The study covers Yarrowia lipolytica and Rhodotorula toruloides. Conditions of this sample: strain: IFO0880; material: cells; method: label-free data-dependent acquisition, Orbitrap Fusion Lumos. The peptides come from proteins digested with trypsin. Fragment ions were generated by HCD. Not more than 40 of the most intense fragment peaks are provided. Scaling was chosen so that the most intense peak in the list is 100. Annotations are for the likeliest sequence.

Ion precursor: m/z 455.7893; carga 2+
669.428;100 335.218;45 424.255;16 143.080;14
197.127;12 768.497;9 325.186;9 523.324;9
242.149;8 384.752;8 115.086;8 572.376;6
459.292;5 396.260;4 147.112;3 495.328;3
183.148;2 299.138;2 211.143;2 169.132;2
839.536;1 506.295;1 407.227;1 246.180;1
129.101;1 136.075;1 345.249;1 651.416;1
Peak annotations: {"y1": 147.11, "y2": 246.18, "y3": 345.25, "y4": 459.29, "y5": 572.38, "y6": 669.43, "y6(2+)": 335.22, "y7": 768.50, "y7(2+)": 384.75, "y8": 839.54, "b2": 143.08, "b3": 242.15, "y1-18": 129.10, "a2": 115.09, "int. VP-28": 169.13, "int. PL-28": 183.15, "int. VP": 197.13, "int. PL": 211.14, "int. PLN": 325.19, "int. VPLN": 424.26, "int. PLNVV": 523.32}
Interpretation: AAVPLNVVK
Conf.: 99%
Mods: none; Precursor mass error: -0.8 ppm; Cleavages seen: 8 of 8; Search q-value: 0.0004; Precursor neutral mass: 909.564 Da; Order not shown by the fragments: none